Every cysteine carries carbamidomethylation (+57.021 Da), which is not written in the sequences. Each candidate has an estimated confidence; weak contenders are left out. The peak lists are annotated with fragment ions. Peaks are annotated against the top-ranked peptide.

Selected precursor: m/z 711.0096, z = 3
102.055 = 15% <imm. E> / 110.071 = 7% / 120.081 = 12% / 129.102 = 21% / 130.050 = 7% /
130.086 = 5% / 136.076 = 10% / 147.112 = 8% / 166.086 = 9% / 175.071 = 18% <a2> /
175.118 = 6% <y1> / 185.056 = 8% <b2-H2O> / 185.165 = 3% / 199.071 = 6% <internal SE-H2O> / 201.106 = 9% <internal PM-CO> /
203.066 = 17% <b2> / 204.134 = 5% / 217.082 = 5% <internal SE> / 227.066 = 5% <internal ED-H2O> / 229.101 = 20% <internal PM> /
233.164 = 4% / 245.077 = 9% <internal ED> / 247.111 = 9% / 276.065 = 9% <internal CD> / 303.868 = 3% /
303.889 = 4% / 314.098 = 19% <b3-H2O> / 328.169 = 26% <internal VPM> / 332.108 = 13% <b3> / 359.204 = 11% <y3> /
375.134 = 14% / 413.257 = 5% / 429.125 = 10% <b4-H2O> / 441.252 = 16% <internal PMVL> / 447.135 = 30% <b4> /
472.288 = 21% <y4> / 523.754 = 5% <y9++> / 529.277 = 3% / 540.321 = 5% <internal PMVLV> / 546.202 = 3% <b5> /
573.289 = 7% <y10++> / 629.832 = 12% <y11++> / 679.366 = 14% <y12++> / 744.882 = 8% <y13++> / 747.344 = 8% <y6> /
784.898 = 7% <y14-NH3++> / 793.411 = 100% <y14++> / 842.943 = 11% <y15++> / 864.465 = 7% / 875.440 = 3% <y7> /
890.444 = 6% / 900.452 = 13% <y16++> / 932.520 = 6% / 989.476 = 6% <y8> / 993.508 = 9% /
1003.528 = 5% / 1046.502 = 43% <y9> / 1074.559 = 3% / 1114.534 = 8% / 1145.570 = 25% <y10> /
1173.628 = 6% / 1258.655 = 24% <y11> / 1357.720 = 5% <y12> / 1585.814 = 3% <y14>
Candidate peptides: {"DSEDVPMVLVGNKCDLPSR": "99%"}
Mods: only the fixed ones
Elemental formula: C88H147N25O32S2
Monoisotopic mass: 2130.0085 Da
Precursor mass error: -0.7 ppm
Explained intensity: 77%
Protein match: GTPase KRas (KRAS, P01116)
Stretches of unproven order: D1-S2, C14-D15, P17-S18

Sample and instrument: The sample derives from Homo sapiens. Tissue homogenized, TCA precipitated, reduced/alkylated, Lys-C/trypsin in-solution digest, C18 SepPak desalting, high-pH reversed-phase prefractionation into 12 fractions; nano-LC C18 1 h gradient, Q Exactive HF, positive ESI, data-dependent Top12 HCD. Proteolysis: trypsin. Fragmentation method: HCD.